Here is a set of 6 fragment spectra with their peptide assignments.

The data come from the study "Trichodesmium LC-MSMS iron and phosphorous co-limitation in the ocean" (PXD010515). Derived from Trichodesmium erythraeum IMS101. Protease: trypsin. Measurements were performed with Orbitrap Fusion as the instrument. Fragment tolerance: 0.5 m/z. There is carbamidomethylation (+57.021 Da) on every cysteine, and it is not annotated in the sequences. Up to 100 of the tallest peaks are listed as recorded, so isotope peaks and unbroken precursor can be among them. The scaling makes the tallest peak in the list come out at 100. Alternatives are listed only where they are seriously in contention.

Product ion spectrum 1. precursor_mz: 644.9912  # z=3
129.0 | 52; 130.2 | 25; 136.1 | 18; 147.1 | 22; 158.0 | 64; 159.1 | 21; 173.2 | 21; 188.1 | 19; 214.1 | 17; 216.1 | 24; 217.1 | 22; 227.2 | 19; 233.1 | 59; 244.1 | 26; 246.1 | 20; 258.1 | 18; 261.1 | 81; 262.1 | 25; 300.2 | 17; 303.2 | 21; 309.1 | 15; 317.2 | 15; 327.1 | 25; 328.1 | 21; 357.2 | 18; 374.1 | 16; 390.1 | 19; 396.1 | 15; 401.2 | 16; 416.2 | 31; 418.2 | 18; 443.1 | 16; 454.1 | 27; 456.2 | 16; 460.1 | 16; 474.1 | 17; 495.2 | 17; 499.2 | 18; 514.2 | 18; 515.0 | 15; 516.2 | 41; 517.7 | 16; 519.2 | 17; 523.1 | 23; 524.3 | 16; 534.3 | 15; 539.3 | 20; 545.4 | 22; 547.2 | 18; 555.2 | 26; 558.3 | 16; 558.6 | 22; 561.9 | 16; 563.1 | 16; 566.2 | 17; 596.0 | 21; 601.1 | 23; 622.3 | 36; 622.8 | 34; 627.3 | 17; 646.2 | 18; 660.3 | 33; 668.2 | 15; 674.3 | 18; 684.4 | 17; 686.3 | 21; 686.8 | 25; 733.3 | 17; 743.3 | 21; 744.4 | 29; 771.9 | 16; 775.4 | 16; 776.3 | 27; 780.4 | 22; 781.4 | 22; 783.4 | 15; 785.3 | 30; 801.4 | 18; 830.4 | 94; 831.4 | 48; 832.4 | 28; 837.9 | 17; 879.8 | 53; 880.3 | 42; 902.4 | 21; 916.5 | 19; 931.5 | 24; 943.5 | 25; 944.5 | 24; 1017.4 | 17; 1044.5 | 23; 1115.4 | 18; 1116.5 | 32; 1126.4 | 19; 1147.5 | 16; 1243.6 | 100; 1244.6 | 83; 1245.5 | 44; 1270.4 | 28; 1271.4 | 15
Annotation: 147.1 y1 +K | 303.2 y2 +R | 418.2 y3 +D | 660.3 y5 +EI | 775.4 y6 +D | 1017.4 y8 +EL | 1243.6 y10 +PE | 622.3 y10++ | 686.3 y11++ +K | 780.4 y13++ +TS | 261.1 b2 +ME | 374.1 b3 +I | 916.5 b8 | 523.1 b9++ +E | 129.0 y1-H2O | 233.1 a2 | 1244.6 y10 M+1
Hits:
  MEITSKPEELDEIDRK - 0.99
Mods: none

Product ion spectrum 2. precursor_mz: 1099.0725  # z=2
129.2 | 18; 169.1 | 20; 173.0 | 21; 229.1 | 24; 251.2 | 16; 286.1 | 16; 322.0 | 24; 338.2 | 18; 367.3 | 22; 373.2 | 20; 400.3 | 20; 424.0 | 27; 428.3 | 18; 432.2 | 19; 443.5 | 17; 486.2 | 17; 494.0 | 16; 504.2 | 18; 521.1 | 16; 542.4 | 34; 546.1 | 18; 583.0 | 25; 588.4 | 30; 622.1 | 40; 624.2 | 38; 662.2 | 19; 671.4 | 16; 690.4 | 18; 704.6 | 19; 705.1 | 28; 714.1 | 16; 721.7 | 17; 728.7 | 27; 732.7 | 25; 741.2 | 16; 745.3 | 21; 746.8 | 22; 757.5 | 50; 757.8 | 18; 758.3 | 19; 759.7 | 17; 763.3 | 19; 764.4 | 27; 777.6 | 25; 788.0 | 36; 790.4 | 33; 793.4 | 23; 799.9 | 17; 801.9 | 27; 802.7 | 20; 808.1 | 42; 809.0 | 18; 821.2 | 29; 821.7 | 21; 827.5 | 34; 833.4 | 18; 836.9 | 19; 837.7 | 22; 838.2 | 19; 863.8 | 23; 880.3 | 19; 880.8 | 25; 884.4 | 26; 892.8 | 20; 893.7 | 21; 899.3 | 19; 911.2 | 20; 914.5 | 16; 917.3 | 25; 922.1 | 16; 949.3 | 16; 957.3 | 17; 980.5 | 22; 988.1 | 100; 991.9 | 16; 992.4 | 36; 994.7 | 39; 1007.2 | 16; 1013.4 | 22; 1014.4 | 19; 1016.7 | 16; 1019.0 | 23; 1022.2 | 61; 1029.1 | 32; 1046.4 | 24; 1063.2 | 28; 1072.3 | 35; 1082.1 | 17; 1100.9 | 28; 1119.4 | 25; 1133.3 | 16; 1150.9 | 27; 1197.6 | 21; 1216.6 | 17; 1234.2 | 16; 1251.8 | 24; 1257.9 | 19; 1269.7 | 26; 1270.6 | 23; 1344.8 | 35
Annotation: 504.2 y4 | 757.5 y7 +GPV | 1269.7 y12 | 428.3 b4 | 671.4 b7 +GDA | 129.2 y1-H2O | 373.2 y3-H2O | 400.3 a4 | 1270.6 y12 M+1
Hits:
  SLNIGDAEKPSTQVGPVIDEK - 0.90
Mods: none

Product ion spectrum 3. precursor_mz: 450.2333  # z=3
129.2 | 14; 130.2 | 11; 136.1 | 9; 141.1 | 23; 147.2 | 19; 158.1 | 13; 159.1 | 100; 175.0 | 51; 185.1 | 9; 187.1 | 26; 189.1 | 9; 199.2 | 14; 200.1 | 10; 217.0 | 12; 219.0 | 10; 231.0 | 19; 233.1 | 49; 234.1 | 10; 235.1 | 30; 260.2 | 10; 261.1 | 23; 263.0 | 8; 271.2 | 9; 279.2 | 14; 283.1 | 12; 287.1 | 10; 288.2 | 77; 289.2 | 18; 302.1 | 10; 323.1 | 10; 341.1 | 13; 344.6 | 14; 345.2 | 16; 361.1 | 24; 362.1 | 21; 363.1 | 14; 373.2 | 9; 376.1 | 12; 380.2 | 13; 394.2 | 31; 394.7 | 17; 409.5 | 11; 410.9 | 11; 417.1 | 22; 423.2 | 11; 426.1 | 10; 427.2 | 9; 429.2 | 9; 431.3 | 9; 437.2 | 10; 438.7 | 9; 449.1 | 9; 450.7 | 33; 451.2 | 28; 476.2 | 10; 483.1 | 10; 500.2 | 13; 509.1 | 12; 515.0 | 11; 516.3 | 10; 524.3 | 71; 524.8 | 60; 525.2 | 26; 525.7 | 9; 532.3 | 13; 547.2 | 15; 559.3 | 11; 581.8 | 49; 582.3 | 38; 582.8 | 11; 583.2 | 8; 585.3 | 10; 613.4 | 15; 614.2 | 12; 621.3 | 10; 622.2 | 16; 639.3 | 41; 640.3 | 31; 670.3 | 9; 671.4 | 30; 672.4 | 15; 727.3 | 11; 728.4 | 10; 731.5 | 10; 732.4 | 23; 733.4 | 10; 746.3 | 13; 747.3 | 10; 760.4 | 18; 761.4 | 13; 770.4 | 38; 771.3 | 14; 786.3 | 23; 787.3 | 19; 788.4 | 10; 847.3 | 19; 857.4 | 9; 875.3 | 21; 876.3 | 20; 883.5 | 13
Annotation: 175.0 y1 +R | 288.2 y2 +I | 417.1 y3 +E | 532.3 y4 +D | 344.6 y5++ +R | 394.2 y6++ +V | 524.3 y8++ +FI | 581.8 y9++ +D | 187.1 b2 +DA | 302.1 b3 +D | 409.5 b7++ | 159.1 a2
Hits:
  DADFIVRDEIR - 0.98
Mods: none

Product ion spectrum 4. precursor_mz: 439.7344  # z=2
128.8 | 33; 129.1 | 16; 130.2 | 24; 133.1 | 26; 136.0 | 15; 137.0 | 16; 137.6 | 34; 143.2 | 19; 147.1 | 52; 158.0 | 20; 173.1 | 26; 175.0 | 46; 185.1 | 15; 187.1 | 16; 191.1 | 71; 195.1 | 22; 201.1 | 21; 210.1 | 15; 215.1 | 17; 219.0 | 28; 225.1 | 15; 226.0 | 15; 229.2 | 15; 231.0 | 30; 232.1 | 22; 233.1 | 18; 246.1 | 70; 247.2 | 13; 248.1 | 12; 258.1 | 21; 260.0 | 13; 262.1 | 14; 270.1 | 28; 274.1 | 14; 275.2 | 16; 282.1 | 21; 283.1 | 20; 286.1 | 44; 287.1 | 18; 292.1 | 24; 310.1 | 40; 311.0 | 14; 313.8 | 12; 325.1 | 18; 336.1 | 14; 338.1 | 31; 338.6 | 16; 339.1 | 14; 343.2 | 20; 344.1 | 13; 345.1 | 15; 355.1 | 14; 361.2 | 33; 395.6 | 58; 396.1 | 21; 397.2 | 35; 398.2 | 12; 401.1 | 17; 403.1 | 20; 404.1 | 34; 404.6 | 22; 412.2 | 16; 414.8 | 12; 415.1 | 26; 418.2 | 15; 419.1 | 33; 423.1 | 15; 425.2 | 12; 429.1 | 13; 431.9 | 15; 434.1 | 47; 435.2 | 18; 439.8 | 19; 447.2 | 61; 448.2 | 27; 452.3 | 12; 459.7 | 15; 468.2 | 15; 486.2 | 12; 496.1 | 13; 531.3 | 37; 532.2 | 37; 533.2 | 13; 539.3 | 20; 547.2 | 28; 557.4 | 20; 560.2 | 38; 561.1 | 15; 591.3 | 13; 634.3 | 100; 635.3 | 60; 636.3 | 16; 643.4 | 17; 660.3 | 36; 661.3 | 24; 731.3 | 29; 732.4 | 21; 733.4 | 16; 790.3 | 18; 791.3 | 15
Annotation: 147.1 y1 +K | 246.1 y2 +V | 361.2 y3 +D | 531.3 y5 +GL | 660.3 y6 +E | 731.3 y7 +A | 219.0 b2 +FA | 343.2 y3-H2O | 643.4 y6-NH3 | 201.1 b2-H2O | 191.1 a2
Hits:
  FAEGLDVK - 0.99
Mods: none

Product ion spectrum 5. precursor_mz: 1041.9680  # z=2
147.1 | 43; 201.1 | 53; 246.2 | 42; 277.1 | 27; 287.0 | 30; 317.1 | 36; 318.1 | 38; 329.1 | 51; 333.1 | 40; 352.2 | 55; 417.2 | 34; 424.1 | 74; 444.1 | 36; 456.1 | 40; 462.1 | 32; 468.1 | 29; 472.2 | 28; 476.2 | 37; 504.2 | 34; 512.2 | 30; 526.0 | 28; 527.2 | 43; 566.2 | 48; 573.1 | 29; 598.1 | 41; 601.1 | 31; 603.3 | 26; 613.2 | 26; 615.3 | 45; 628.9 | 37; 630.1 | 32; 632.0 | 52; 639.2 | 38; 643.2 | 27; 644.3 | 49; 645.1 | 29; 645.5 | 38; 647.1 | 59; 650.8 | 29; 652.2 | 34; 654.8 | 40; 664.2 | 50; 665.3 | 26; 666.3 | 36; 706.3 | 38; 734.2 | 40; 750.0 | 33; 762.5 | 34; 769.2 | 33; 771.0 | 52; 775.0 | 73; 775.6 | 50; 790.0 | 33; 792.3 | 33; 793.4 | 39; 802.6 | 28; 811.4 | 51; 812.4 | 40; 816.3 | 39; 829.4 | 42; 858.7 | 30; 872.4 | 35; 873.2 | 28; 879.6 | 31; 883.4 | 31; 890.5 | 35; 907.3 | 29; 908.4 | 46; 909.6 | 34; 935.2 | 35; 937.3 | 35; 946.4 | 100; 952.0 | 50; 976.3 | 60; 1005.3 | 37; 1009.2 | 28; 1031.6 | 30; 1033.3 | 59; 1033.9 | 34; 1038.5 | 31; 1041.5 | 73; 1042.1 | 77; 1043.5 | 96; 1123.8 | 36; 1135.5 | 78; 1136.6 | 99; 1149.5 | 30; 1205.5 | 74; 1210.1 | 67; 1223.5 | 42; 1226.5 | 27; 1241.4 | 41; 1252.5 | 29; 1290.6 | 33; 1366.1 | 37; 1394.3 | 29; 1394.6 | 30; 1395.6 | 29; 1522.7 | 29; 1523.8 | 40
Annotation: 147.1 y1 +K | 246.2 y2 +V | 476.2 y4 +ET | 664.2 y6 +TS | 811.4 y7 +F | 1038.5 y9 +LN | 1135.5 y10 +P | 1522.7 y14 | 907.3 y8-H2O | 201.1 a2 | 1033.3 precursor-H2O++ | 665.3 y6 M+1
Hits:
  VEGCDEGNSPLNFTSETVK - 0.90
Mods: only the fixed ones

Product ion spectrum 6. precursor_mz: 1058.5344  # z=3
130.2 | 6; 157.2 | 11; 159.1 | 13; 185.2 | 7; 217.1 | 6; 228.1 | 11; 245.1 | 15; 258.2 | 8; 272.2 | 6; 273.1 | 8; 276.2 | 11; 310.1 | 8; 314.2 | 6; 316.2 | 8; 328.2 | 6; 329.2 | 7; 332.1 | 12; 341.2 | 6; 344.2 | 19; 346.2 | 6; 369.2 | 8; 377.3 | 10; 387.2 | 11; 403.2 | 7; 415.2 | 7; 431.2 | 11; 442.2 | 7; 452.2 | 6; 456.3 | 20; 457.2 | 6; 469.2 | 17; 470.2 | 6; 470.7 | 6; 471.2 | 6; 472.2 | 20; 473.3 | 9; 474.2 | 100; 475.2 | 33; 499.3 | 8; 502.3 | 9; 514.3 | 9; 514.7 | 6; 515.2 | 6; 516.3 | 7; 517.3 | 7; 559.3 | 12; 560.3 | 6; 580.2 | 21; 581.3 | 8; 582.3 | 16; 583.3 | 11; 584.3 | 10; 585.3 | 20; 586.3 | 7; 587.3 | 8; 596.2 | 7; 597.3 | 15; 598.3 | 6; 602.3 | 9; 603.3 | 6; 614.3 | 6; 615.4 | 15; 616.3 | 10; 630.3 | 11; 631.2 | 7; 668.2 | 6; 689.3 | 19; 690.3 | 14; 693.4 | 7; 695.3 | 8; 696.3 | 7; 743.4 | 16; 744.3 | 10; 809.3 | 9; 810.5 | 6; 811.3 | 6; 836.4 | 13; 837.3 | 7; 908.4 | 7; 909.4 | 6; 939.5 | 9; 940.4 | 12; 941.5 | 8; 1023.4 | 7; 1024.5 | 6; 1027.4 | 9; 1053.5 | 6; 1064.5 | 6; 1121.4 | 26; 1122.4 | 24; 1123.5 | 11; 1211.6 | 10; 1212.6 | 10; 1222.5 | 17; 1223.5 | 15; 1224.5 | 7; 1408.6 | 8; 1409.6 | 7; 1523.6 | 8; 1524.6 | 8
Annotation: 276.2 y2 +EK | 377.3 y3 +T | 474.2 y4 +P | 602.3 y5 +Q | 689.3 y6 +S | 836.4 y7 +F | 1064.5 y9 +NN | 1121.4 y10 +G | 1222.5 y11 +T | 1408.6 y12 +W | 1523.6 y13 +D | 185.2 b2 +AI | 272.2 b3 +S | 369.2 b4 +P | 516.3 b5 +F | 615.4 b6 +V | 743.4 b7 +Q | 939.5 b9 +PV | 1211.6 b12 +SNA | 1027.4 b19++ | 258.2 y2-H2O | 456.3 y4-H2O | 585.3 y5-NH3 | 157.2 a2 | 341.2 a4 | 159.1 immonium W | 475.2 y4 M+1 | 586.3 y5-NH3 M+1 | 744.3 b7 M+1 | 837.3 y7 M+1 | 1223.5 y11 M+1 | 1409.6 y12 M+1 | 1524.6 y13 M+1
Hits:
  AISPFVQPVSNAILNVDWTGNNFSQPTEK - 0.99
Mods: none